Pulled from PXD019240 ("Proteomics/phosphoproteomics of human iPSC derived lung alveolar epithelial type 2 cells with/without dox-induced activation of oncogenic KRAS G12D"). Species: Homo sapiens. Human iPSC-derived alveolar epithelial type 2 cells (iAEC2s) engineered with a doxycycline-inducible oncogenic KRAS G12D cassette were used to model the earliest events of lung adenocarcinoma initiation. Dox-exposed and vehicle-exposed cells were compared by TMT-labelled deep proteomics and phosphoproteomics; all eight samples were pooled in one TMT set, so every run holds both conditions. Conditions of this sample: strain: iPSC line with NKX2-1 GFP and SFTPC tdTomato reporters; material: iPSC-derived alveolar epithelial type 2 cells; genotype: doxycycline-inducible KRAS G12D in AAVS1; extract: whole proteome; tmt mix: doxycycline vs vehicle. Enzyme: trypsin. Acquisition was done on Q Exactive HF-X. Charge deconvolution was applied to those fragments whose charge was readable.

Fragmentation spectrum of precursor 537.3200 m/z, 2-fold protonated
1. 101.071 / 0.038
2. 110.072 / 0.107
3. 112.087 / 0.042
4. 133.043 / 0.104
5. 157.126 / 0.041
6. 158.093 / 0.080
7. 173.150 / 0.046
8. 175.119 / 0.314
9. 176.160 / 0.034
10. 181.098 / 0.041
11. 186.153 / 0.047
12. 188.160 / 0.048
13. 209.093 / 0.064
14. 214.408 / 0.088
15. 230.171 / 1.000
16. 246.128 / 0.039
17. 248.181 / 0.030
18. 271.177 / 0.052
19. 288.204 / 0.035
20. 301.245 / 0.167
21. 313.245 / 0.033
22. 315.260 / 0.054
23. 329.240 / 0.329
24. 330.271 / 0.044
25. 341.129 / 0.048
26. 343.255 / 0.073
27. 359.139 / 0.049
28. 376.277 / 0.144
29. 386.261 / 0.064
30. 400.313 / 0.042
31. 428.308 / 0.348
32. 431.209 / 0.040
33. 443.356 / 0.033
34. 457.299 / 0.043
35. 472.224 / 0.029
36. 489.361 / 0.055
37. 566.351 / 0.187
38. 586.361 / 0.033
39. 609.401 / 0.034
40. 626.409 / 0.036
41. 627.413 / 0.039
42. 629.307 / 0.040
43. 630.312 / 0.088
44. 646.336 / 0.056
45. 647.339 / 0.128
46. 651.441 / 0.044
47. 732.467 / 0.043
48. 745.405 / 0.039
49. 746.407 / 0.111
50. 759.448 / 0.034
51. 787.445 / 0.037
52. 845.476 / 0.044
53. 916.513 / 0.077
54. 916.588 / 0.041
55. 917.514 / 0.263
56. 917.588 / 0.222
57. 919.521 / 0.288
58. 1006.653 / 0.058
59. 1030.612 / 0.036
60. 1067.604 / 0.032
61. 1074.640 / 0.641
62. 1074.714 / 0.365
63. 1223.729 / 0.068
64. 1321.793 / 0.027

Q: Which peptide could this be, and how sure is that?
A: (tmt)-VVPTC(cam)LR - 98%

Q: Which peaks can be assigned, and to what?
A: cleaved tag (230.171), b2 (428.308), b1 (329.240), y1 (175.119), a1 (301.245), imm C(cam) (133.043), y1-NH3 (158.093), y5 (646.336), y2-NH3 (271.177), int(PTC(cam)) (359.139), int(PTC(cam)-H2O) (341.129), a2 (400.313), imm R-NH3 (112.087), y3-NH3 (431.209), y5-NH3 (629.307), y6 (745.405), b4 (626.409), y2 (288.204), int(PTC(cam)L) (472.224)

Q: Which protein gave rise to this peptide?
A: Interferon regulatory factor 3 (IRF3, Q14653), residues 367 to 373.

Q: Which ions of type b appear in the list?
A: b1, b2 and b4.

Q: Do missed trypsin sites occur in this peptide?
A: No, none.